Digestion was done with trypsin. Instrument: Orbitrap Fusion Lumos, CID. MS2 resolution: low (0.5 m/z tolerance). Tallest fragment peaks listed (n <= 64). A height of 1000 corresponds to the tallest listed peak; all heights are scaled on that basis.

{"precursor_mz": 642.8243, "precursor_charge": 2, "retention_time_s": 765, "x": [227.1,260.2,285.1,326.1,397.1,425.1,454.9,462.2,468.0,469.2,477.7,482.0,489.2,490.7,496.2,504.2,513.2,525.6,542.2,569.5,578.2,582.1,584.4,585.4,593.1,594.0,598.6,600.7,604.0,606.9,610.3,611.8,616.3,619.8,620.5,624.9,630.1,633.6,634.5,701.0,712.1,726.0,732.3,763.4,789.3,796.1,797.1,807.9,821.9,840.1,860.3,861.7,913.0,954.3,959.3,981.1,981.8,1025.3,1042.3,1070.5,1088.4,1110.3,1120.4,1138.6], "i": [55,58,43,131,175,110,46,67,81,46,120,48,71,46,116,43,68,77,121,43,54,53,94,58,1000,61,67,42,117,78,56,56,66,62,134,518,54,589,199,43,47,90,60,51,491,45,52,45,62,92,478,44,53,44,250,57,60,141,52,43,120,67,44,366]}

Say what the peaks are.
489.2 -> y5, 604.0 -> y6, 732.3 -> y7, 789.3 -> y8, 860.3 -> y9, 959.3 -> y10, 1088.4 -> y11, 593.1 -> y12²⁺, 326.1 -> b3, 425.1 -> b4, 496.2 -> b5, 1138.6 -> b12, 584.4 -> y12-H2O²⁺, 1120.4 -> b12-H2O, 397.1 -> a4, 633.6 -> p-H2O²⁺

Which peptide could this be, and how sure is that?
VPEVAGQDEAAAK (0.99)

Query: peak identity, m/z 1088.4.
The ion at m/z 1088.4 is y11, corresponding to the last 11 residues (EVAGQDEAAAK), charge 1+.

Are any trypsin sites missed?
None present.